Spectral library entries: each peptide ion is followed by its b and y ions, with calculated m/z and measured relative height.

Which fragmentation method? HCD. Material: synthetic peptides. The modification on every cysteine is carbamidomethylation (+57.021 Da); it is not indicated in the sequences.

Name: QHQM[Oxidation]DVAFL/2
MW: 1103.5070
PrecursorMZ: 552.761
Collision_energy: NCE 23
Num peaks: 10
132.102 15 y1
279.170 48 y2
350.207 5 y3
378.161 10 b6++
413.679 21 b7++
487.213 12 b8++
656.246 3 b5
755.314 16 b6
826.351 100 b7
973.420 24 b8

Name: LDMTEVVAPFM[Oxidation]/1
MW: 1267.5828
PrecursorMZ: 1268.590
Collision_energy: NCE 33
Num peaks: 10
166.053 21 y1
229.118 9 b2
313.122 38 y2
360.159 3 b3
410.174 100 y3
461.206 13 b4
481.212 46 y4
590.249 12 b5
689.317 10 b6
788.386 3 b7

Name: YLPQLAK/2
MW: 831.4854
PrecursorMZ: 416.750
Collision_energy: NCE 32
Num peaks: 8
147.113 25 y1
218.150 7 y2
277.155 9 b2
278.676 27 y5++
331.234 28 y3
459.293 8 y4
556.345 100 y5
669.429 3 y6

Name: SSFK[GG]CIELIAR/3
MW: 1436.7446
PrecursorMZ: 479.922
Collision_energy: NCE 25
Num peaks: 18
175.071 18 b2
175.119 12 y1
236.666 14 y4++
246.156 25 y2
359.240 47 y3
362.658 8 b5++
437.744 8 y7++
472.324 100 y4
483.721 9 b7++
558.813 11 y8++
601.367 77 y5
632.348 42 y9++
675.864 11 y10++
714.451 16 y6
724.308 28 b5
837.392 11 b6
874.482 7 y7
966.435 15 b7

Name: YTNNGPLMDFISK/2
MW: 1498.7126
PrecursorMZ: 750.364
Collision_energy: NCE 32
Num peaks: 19
147.113 49 y1
234.145 100 y2
265.118 43 b2
347.229 28 y3
379.161 13 b3
427.228 6 y7++
475.754 17 y8++
493.204 9 b4
494.297 47 y4
550.226 11 b5
609.324 66 y5
668.832 4 y12++
740.365 68 y6
853.449 21 y7
950.502 98 y8
1007.523 85 y9
1121.566 32 y10
1235.609 30 y11
1336.657 6 y12

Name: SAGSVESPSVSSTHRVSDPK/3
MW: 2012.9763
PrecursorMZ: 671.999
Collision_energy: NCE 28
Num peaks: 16
147.113 3 y1
159.076 25 b2
216.098 9 b3
244.166 100 y2
303.130 11 b4
402.198 4 b5
698.863 37 y13++
735.353 6 b15++
742.379 34 y14++
806.900 67 y15++
856.434 24 y16++
885.916 31 b18++
899.950 10 y17++
901.426 4 b10
928.461 45 y18++
1469.698 3 b15

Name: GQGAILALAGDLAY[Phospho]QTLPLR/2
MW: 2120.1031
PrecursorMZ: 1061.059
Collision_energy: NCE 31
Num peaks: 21
175.119 14 y1
186.087 4 b2
243.109 12 b3
288.203 4 y2
314.146 16 b4
385.256 66 y3
427.230 14 b5
498.340 13 y4
599.388 6 y5
611.351 15 b7
724.435 8 b8
727.446 6 y6
970.476 19 y7
1041.513 27 y8
1154.597 30 y9
1269.624 21 y10
1326.645 100 y11
1397.682 98 y12
1510.766 43 y13
1581.804 43 y14
1694.888 17 y15

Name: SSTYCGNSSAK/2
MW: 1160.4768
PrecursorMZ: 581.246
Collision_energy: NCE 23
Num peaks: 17
147.113 8 y1
175.071 12 b2
218.150 3 y2
276.119 8 b3
305.182 5 y3
362.158 3 y7++
392.214 5 y4
439.182 7 b4
443.690 21 y8++
494.214 58 y9++
506.257 4 y5
537.730 9 y10++
599.213 5 b5
723.309 100 y7
770.277 2 b7
886.372 57 y8
987.420 30 y9

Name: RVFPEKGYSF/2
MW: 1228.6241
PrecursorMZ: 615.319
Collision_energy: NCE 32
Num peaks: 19
166.086 24 y1
253.118 73 y2
256.177 12 b2
379.221 4 b6++
403.245 100 b3
407.732 36 b7++
416.182 6 y3
489.264 46 b8++
500.298 5 b4
532.780 28 b9++
629.341 89 b5
730.341 2 y6
757.436 74 b6
814.457 48 b7
827.393 19 y7
974.462 5 y8
977.520 34 b8
1064.552 3 b9
1073.530 2 y9